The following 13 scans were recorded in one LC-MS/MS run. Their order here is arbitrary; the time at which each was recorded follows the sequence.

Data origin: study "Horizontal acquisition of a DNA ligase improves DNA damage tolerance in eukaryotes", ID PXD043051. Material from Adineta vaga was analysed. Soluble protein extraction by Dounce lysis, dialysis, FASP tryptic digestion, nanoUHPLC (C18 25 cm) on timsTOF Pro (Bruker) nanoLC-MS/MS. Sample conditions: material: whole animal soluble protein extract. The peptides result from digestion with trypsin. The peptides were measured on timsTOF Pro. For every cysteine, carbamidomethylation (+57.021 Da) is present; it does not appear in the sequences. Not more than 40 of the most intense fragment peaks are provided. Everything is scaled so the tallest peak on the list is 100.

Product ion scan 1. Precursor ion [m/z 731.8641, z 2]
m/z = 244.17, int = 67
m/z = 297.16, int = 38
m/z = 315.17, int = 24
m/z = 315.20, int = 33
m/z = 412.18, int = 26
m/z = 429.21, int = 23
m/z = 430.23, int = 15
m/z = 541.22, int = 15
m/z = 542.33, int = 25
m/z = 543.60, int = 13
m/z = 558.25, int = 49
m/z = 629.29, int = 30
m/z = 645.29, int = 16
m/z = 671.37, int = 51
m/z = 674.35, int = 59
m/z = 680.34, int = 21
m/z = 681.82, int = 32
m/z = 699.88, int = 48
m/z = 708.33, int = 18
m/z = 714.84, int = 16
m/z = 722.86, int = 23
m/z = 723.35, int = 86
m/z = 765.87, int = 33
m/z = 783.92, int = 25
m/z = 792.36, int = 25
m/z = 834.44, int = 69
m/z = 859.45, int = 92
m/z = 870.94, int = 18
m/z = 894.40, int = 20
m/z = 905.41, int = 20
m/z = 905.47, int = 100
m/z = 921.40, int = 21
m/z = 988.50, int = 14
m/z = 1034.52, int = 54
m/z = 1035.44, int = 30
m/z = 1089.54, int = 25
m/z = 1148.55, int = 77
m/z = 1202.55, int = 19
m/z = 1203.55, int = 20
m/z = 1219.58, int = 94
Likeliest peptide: DKANEAYENLAPK
Conf.: 99%
Not ruled out: none
Fragment assignments: 244.17 = y2, 315.20 = y3, 542.33 = y5, 671.37 = y6, 834.44 = y7, 905.47 = y8, 1034.52 = y9, 1148.55 = y10, 674.35 = y12^2+, 315.17 = b3, 429.21 = b4, 558.25 = b5, 629.29 = b6, 792.36 = b7, 921.40 = b8, 1035.44 = b9, 297.16 = b3-H2O, 412.18 = b4-NH3, 541.22 = b5-NH3, 1202.55 = b11-NH3, 722.86 = parent-H2O^2+, 723.35 = parent-NH3^2+, 1203.55 = b11-NH3 13C
Retention time: 28.0 min

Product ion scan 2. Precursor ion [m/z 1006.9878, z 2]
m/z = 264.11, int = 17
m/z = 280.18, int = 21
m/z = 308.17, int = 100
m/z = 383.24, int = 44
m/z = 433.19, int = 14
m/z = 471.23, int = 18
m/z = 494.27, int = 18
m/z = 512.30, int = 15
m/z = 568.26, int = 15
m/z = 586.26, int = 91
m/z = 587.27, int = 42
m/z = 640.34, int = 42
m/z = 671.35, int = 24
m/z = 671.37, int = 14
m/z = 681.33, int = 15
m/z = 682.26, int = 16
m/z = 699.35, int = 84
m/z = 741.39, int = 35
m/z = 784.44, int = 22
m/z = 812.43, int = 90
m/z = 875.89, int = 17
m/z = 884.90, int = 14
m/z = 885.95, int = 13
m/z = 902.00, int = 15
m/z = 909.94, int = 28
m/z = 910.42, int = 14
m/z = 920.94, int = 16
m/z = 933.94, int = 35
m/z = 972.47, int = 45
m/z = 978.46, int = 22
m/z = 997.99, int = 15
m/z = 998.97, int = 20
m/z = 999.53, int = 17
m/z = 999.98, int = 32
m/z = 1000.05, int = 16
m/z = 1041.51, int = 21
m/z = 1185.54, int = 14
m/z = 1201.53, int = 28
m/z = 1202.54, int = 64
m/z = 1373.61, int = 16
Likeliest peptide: GHIYDILCNWTEQHVK
Conf.: 98%
Not ruled out: none
Fragment assignments: 383.24 = y3, 640.34 = y5, 741.39 = y6, 1041.51 = y8, 1201.53 = y9, 909.94 = y14^2+, 308.17 = b3, 471.23 = b4, 586.26 = b5, 699.35 = b6, 812.43 = b7, 972.47 = b8, 933.94 = b15^2+, 494.27 = y4-NH3, 568.26 = b5-H2O, 681.33 = b6-H2O, 875.89 = b14-NH3^2+, 280.18 = a3, 671.35 = a6, 784.44 = a7, 997.99 = parent-H2O^2+
Retention time: 67.1 min

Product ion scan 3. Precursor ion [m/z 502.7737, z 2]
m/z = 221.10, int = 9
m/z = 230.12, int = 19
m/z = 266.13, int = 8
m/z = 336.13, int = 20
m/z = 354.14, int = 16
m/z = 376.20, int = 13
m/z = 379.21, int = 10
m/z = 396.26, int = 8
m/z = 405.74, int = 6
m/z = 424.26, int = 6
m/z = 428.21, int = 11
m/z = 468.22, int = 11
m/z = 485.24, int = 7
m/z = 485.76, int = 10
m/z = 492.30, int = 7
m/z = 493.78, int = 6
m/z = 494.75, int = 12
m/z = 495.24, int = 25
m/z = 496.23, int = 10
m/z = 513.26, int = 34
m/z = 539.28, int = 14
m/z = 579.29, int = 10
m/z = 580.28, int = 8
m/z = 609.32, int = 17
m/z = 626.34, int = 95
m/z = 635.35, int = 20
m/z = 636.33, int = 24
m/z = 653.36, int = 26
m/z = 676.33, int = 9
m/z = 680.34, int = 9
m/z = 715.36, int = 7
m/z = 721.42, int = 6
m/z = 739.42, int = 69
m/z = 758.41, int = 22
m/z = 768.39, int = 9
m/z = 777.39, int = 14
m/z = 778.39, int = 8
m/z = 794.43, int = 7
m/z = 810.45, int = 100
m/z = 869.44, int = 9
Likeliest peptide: GHAILHSNR
Conf.: 99%
Not ruled out: none
Fragment assignments: 376.20 = y3, 513.26 = y4, 626.34 = y5, 739.42 = y6, 810.45 = y7, 405.74 = y7^2+, 266.13 = b3, 379.21 = b4, 492.30 = b5, 495.24 = y4-H2O, 496.23 = y4-NH3, 609.32 = y5-NH3, 721.42 = y6-H2O, 493.78 = parent-H2O^2+
Retention time: 0.9 min

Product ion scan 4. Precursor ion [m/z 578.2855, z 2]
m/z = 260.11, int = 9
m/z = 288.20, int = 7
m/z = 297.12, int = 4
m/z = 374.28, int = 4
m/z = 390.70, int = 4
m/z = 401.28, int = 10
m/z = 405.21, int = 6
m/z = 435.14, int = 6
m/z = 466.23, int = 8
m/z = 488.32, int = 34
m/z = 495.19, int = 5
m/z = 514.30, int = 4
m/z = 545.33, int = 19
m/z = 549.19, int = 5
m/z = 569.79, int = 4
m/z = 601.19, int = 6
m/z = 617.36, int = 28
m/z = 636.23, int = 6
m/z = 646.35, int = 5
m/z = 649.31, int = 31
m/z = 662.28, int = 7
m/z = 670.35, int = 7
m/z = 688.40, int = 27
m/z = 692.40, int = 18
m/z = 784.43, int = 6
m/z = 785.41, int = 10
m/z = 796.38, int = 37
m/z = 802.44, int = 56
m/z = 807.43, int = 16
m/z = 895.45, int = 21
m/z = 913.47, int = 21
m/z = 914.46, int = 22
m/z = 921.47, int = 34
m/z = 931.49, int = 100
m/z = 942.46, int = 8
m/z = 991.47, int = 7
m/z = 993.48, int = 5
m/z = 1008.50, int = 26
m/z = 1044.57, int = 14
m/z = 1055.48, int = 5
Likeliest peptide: FSNDFGDIIK
Conf.: 99%
Not ruled out: none
Fragment assignments: 545.33 = y5, 692.40 = y6, 807.43 = y7, 921.47 = y8, 1008.50 = y9
Retention time: 57.2 min

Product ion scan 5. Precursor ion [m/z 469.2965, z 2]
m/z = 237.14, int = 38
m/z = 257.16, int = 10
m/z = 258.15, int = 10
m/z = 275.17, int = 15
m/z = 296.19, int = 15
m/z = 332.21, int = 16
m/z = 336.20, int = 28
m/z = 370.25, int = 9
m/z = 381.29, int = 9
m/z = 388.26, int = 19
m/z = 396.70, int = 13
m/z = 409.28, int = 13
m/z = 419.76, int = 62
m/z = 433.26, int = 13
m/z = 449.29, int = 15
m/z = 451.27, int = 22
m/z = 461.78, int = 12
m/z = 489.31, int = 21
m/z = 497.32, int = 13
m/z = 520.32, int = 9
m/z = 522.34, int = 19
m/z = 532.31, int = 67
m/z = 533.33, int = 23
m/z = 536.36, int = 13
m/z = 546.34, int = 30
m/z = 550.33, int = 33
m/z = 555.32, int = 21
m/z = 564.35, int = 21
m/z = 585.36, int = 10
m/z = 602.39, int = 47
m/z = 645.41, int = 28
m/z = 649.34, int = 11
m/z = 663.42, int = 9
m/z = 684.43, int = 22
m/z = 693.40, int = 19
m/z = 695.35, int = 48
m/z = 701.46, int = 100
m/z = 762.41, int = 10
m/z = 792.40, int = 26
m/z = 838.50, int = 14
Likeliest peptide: VHVLTIQK
Conf.: 99%
Not ruled out: none
Fragment assignments: 275.17 = y2, 388.26 = y3, 489.31 = y4, 602.39 = y5, 701.46 = y6, 838.50 = y7, 419.76 = y7^2+, 237.14 = b2, 336.20 = b3, 449.29 = b4, 550.33 = b5, 663.42 = b6, 332.21 = b6^2+, 257.16 = y2-H2O, 258.15 = y2-NH3, 585.36 = y5-NH3, 684.43 = y6-NH3, 645.41 = b6-H2O, 522.34 = a5, 451.27 = internal-HVLT
Retention time: 17.2 min

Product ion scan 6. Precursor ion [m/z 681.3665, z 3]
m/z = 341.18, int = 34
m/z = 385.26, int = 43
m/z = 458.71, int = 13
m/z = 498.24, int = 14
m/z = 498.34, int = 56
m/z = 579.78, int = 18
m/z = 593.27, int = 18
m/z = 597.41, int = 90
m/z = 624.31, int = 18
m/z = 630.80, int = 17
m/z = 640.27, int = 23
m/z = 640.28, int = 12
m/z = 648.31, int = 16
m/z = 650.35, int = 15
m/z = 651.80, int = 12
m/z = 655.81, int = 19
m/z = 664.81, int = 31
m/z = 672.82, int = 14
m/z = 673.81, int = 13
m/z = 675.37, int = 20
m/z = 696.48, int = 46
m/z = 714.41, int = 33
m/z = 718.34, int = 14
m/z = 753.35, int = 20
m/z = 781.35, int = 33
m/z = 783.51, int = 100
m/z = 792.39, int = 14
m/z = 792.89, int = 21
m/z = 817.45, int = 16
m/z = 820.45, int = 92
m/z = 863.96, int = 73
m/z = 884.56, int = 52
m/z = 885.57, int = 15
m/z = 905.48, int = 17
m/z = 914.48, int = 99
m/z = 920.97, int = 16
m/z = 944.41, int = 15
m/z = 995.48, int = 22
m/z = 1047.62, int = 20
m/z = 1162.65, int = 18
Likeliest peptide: TLTSPDQHDYTSVVLPIR
Conf.: 90%
Not ruled out: none
Fragment assignments: 385.26 = y3, 498.34 = y4, 597.41 = y5, 696.48 = y6, 783.51 = y7, 884.56 = y8, 1047.62 = y9, 1162.65 = y10, 650.35 = y11^2+
Retention time: 51.6 min

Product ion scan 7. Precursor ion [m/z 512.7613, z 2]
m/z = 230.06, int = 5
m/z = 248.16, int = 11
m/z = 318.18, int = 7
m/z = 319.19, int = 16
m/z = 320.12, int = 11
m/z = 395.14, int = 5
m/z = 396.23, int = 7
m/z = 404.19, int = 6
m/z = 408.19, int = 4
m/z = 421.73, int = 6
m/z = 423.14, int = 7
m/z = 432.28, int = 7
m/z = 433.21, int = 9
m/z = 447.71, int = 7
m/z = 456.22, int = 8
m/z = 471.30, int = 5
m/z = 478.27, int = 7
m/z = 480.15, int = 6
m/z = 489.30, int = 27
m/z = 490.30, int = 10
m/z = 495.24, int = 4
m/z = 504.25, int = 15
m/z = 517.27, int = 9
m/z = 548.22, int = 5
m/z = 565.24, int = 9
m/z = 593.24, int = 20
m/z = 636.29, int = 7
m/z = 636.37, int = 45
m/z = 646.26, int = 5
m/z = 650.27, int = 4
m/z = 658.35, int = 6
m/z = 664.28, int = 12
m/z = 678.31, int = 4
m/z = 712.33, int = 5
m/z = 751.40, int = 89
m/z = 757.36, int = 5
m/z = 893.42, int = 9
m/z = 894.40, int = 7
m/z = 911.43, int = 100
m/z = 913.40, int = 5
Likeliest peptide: ICDFGLATK
Conf.: 99%
Not ruled out: none
Fragment assignments: 248.16 = y2, 319.19 = y3, 432.28 = y4, 489.30 = y5, 636.37 = y6, 751.40 = y7, 911.43 = y8, 456.22 = y8^2+, 593.24 = b5, 471.30 = y5-H2O, 893.42 = y8-H2O, 894.40 = y8-NH3, 565.24 = a5, 504.25 = parent-NH3^2+, 318.18 = internal-FGL, 320.12 = internal-DFG, 423.14 = internal-CDF, 433.21 = internal-DFGL, 480.15 = internal-CDFG
Retention time: 39.4 min

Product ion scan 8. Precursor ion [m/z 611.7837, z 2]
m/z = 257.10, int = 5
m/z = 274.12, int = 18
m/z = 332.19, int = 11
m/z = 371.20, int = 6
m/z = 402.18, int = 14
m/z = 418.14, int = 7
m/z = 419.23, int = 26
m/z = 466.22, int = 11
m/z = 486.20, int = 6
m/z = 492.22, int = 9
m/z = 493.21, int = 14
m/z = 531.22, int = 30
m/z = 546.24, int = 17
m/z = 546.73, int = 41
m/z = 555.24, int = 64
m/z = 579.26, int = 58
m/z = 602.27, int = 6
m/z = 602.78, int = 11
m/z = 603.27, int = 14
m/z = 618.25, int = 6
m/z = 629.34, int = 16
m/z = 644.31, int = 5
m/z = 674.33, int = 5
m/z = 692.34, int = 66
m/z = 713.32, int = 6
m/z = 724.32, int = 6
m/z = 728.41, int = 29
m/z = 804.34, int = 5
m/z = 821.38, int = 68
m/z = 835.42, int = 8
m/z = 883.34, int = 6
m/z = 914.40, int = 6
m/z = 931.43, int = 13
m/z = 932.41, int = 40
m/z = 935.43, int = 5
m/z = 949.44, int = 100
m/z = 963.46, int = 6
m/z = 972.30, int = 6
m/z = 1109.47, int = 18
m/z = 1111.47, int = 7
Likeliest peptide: LCQELCSANK
Conf.: 99%
Not ruled out: none
Fragment assignments: 332.19 = y3, 419.23 = y4, 579.26 = y5, 692.34 = y6, 821.38 = y7, 949.44 = y8, 1109.47 = y9, 555.24 = y9^2+, 274.12 = b2, 402.18 = b3, 531.22 = b4, 644.31 = b5, 804.34 = b6, 674.33 = y6-H2O, 931.43 = y8-H2O, 932.41 = y8-NH3, 466.22 = y8-H2O^2+, 546.24 = y9-H2O^2+, 546.73 = y9-NH3^2+, 602.78 = parent-H2O^2+, 603.27 = parent-NH3^2+, 371.20 = internal-QEL
Retention time: 15.2 min

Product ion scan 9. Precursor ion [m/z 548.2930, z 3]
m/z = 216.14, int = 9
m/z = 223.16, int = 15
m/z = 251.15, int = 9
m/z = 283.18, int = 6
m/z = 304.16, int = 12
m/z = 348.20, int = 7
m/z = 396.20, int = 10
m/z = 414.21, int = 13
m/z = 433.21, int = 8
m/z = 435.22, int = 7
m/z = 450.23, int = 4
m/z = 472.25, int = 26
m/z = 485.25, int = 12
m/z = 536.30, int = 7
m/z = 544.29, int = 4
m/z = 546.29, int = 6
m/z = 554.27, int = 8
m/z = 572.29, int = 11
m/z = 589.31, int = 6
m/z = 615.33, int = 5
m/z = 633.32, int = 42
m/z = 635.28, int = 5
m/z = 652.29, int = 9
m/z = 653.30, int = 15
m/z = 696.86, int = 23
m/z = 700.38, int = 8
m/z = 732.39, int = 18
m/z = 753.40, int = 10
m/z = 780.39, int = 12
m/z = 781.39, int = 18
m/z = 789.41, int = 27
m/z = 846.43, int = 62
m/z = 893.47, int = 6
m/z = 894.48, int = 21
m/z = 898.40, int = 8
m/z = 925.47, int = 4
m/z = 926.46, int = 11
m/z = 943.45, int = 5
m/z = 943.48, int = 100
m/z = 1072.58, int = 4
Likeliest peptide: HIYASKPGGVSLEER
Conf.: 99%
Not ruled out: none
Fragment assignments: 304.16 = y2, 433.21 = y3, 546.29 = y4, 633.32 = y5, 732.39 = y6, 789.41 = y7, 846.43 = y8, 943.48 = y9, 472.25 = y9^2+, 536.30 = y10^2+, 615.33 = y12^2+, 696.86 = y13^2+, 753.40 = y14^2+, 251.15 = b2, 414.21 = b3, 485.25 = b4, 572.29 = b5, 700.38 = b6, 925.47 = y9-H2O, 926.46 = y9-NH3, 396.20 = b3-H2O, 554.27 = b5-H2O, 893.47 = b9-H2O, 223.16 = a2, 544.29 = a5, 216.14 = internal-SK, 283.18 = internal-KPG, 435.22 = internal-IYAS, 450.23 = internal-YASK
Retention time: 22.4 min

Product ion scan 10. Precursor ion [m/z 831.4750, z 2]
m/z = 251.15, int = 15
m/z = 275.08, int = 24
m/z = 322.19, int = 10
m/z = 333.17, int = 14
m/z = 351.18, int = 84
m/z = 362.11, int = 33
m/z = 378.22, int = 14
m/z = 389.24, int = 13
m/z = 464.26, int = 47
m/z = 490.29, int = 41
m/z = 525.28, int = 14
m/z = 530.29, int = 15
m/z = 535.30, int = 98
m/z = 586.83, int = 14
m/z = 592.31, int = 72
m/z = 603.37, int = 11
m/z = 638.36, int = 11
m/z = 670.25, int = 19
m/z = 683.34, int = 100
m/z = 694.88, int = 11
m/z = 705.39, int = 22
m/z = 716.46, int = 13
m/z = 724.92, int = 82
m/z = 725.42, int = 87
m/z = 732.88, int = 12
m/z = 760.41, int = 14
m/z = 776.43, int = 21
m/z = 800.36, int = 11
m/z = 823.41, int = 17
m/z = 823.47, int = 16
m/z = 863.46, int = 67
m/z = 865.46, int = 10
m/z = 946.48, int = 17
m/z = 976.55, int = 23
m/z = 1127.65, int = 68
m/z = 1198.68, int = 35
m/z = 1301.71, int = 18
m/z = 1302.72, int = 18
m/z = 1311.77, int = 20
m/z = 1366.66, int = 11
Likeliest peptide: NVHLAPQWLITLEK
Conf.: 99%
Not ruled out: none
Fragment assignments: 389.24 = y3, 490.29 = y4, 603.37 = y5, 716.46 = y6, 1127.65 = y9, 1198.68 = y10, 1311.77 = y11, 724.92 = y12^2+, 351.18 = b3, 464.26 = b4, 535.30 = b5, 760.41 = b7, 946.48 = b8, 530.29 = b9^2+, 586.83 = b10^2+, 333.17 = b3-H2O, 251.15 = internal-HL, 322.19 = internal-HLA, 525.28 = internal-PQWL, 725.42 = y12^2+ 13C
Likely co-fragmented peptide: CNSPDLISALPNSFK (2+, m/z 831.91): 275.08 = b2, 362.11 = b3, 592.31 = y5, 705.39 = y6, 776.43 = y7, 800.36 = b7, 863.46 = y8, 976.55 = y9, 1301.71 = y12
Retention time: 69.8 min

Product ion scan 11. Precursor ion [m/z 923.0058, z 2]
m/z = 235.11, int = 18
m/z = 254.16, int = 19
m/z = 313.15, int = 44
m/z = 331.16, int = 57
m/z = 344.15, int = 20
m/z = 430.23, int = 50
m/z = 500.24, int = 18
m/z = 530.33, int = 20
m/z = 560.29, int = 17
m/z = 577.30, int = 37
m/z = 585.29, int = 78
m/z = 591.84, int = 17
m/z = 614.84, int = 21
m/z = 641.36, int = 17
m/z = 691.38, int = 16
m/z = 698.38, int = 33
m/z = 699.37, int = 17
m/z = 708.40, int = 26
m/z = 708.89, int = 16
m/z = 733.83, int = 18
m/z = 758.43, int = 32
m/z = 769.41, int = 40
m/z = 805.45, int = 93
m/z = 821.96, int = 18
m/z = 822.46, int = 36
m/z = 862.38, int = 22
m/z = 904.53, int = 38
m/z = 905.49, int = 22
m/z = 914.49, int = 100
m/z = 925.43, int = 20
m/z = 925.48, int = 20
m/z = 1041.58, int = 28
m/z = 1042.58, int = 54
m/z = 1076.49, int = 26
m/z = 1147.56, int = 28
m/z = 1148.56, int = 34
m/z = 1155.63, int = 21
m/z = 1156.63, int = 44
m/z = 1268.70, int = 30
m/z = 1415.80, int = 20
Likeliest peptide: TTQVFLNHVFQELIR
Conf.: 99%
Not ruled out: none
Fragment assignments: 530.33 = y4, 805.45 = y6, 904.53 = y7, 1041.58 = y8, 1155.63 = y9, 1268.70 = y10, 1415.80 = y11, 708.40 = y11^2+, 821.96 = y13^2+, 331.16 = b3, 430.23 = b4, 577.30 = b5, 641.36 = y5-NH3, 313.15 = b3-H2O, 914.49 = parent-NH3^2+
Retention time: 80.7 min

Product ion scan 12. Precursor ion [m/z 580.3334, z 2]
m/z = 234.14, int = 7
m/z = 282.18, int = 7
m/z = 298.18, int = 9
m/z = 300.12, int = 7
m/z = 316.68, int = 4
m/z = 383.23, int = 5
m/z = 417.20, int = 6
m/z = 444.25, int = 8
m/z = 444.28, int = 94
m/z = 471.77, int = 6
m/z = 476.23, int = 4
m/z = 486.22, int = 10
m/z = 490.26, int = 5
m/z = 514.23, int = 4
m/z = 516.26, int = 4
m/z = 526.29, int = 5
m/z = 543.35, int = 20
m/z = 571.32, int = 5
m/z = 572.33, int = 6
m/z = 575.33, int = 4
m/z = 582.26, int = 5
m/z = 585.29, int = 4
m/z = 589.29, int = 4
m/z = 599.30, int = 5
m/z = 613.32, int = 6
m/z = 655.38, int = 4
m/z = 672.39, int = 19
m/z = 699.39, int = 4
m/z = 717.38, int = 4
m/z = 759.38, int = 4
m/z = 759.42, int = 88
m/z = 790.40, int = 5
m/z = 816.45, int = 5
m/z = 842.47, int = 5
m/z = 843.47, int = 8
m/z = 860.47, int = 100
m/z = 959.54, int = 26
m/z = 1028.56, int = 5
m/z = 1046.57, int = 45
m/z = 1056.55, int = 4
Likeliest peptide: ISVTSEVPLSK
Conf.: 99%
Not ruled out: none
Fragment assignments: 234.14 = y2, 444.28 = y4, 543.35 = y5, 672.39 = y6, 759.42 = y7, 860.47 = y8, 959.54 = y9, 1046.57 = y10, 842.47 = y8-H2O, 1028.56 = y10-H2O, 282.18 = b3-H2O, 383.23 = b4-H2O, 599.30 = b6-H2O, 298.18 = internal-PLS, 417.20 = internal-VTSE
Retention time: 42.3 min

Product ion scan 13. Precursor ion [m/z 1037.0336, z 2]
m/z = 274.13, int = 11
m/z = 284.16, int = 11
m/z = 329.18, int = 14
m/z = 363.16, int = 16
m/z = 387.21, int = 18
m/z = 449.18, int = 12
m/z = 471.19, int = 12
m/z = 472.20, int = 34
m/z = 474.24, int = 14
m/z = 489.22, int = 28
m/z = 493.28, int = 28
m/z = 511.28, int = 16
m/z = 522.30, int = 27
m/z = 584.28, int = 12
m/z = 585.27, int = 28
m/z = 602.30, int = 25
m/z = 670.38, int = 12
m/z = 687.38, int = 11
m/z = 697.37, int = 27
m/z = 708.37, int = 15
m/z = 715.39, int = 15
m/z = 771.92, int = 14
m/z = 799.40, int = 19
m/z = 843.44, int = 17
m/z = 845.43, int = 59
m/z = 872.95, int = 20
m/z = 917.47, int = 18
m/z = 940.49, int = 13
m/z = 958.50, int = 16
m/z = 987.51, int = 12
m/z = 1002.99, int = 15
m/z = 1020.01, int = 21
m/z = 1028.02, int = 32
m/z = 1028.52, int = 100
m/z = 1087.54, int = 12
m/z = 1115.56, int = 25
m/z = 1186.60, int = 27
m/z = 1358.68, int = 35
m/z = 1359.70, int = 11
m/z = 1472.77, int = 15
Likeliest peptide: QSLCLITAAQAAHWFDLK
Conf.: 99%
Not ruled out: none
Fragment assignments: 522.30 = y4, 708.37 = y5, 845.43 = y6, 987.51 = y8, 1115.56 = y9, 1186.60 = y10, 1358.68 = y12, 872.95 = y15^2+, 329.18 = b3, 489.22 = b4, 602.30 = b5, 715.39 = b6, 958.50 = b9, 584.28 = b5-H2O, 585.27 = b5-NH3, 697.37 = b6-H2O, 799.40 = b7-NH3, 940.49 = b9-H2O, 1028.02 = parent-H2O^2+, 1028.52 = parent-NH3^2+, 387.21 = internal-LCL, 449.18 = internal-WFD, 474.24 = internal-SLCL
Retention time: 84.1 min